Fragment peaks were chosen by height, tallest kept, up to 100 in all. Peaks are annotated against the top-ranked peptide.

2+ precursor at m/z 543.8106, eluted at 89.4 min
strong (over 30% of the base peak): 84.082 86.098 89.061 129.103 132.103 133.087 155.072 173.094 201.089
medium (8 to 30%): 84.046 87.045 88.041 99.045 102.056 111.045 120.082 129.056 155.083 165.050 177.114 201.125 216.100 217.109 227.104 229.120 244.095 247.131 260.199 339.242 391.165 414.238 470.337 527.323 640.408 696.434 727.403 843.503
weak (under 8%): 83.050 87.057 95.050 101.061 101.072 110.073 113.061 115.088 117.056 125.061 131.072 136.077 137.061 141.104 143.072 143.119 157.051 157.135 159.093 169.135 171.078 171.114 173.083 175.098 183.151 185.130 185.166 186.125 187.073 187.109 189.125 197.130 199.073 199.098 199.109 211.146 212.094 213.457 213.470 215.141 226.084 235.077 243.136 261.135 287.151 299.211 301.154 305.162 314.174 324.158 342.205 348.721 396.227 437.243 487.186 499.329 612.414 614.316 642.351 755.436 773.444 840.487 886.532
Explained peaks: 84.046 -> immonium E-H2O | 84.082 -> immonium K-NH3 | 86.098 -> immonium L/I | 88.041 -> immonium D | 102.056 -> immonium E | 132.103 -> y1 | 173.094 -> a2 | 201.089 -> b2 | 229.120 -> y2-H2O | 247.131 -> y2 | 299.211 -> int LGK | 301.154 -> int GKD | 314.174 -> b3 | 342.205 -> y3-H2O | 414.238 -> int LGKD | 614.316 -> b6 | 727.403 -> b7 | 755.436 -> y7-H2O | 773.444 -> y7 | 840.487 -> b8 | 886.532 -> y8
Proposed peptides:
1. AELGKDLIDL	0.99
Mods: none
Formula: C48H83N11O17
Mass error: +9.0 ppm
Share of listed intensity explained: 35%
Bonds covered: 6 of 9
Protein: Tectonic-like complex member MKS1 (MKS1, Q9NXB0)
Protein positions: 45-54
Order taken from the database: A1-E2, G4-D6
Likely also present: NEFPEPIKL (2+), giving 244.095 -> b2 | 260.199 -> y2 | 391.165 -> b3 | 470.337 -> y4 | 696.434 -> y6 | 843.503 -> y7

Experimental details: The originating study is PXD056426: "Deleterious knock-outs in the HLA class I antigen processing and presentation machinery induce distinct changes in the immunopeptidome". The specimen is from Homo sapiens. Conditions of this sample: strain: HAP1; material: cultured cells; extract: HLA class I immunopeptides (W6/32 immunoprecipitation). The peptides were measured without protease digestion. For these measurements the instrument was Q Exactive HF and fragmentation was done by HCD.